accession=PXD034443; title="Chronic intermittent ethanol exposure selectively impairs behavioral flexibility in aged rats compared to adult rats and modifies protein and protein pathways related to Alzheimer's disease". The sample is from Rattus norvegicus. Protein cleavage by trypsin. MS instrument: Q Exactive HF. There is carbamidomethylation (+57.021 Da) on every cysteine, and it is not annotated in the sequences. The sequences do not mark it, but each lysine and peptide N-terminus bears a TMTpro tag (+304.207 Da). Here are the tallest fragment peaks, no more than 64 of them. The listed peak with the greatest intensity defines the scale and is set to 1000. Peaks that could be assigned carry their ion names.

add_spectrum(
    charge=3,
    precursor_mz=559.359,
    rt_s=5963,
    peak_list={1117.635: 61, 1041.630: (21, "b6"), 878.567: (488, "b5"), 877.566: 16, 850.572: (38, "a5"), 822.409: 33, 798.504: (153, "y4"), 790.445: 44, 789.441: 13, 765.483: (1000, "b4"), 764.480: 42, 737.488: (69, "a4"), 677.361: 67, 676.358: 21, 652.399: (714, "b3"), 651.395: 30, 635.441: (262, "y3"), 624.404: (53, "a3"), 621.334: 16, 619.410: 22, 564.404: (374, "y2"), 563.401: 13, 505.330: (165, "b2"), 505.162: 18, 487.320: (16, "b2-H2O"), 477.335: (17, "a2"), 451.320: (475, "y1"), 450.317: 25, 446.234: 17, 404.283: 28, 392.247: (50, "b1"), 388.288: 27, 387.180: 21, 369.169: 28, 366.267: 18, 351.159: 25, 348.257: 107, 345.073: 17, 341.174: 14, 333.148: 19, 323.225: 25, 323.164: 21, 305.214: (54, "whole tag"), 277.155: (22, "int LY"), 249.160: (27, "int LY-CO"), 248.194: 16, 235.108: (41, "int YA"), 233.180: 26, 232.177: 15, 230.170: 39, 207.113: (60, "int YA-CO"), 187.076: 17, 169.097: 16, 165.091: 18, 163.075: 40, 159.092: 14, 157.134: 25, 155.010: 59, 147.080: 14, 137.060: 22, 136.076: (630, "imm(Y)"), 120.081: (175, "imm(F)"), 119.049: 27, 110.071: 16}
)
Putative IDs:
1) SLFLLYALK	firm, 99%
Modified residues: only the fixed ones; Chemical formula: C70[13C]14H136N12[15N]4O18; Matched intensity: 81%; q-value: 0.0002; Residues the ladder does not order: none